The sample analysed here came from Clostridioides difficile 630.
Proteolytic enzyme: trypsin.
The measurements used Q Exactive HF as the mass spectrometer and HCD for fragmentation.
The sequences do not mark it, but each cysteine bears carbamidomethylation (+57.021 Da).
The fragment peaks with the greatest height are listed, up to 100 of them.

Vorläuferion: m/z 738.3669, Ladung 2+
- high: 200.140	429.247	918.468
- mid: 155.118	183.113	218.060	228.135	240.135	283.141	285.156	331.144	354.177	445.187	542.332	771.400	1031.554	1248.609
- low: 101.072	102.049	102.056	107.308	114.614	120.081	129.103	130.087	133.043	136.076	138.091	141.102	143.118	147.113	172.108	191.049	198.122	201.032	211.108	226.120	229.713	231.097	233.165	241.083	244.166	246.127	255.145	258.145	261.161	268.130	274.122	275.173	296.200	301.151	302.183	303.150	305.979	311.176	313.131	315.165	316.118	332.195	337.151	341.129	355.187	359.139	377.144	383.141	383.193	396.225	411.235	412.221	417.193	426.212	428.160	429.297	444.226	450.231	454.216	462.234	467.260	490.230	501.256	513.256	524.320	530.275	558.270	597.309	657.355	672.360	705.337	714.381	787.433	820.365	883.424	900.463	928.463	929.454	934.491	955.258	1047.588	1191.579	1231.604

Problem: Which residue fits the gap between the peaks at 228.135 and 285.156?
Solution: The step is 57.021; glycine (G) has residue mass 57.021 and matches it.

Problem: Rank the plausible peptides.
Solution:
- NLGCIFGGDLPGQK (secure, 99%)

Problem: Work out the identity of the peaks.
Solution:
147.11	y1+ +K
275.17	y2+ +Q
332.20	y3+ +G
429.25	y4+ +P
542.33	y5+ +L
657.36	y6+ +D
714.38	y7+ +G
771.40	y8+ +G
918.47	y9+ +F
1031.55	y10+ +I
1191.58	y11+ +C
1248.61	y12+ +G
228.14	b2+ +NL
285.16	b3+ +G
445.19	b4+ +C
558.27	b5+ +I
705.34	b6+ +F
129.10	y1-H2O+
130.09	y1-NH3+
258.15	y2-NH3+
315.17	y3-NH3+
411.24	y4-H2O+
412.22	y4-NH3+
900.46	y9-H2O+
211.11	b2-NH3+
268.13	b3-NH3+
428.16	b4-NH3+
200.14	a2+
417.19	a4+
530.28	a5+
218.06	internal-GC
233.17	internal-IF-CO
246.13	internal-CI-CO
261.16	internal-IF
274.12	internal-CI
283.14	internal-PGQ
331.14	internal-LGC
377.14	internal-FGGD
383.19	internal-GDLP
396.23	internal-LPGQ
444.23	internal-LGCI
101.07	imm Q
120.08	imm F
133.04	imm C(cam)

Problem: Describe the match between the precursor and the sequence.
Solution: Expected m/z 738.3692; deviation -3.1 ppm.

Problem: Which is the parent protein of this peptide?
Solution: asparaginase (ansB, Q182K2), residues 290 to 303.

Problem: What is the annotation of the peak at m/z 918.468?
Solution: The peak at m/z 918.468 is assigned to y9+, which represents the last 9 residues (FGGDLPGQK), charge 1+.

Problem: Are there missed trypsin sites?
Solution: None were missed.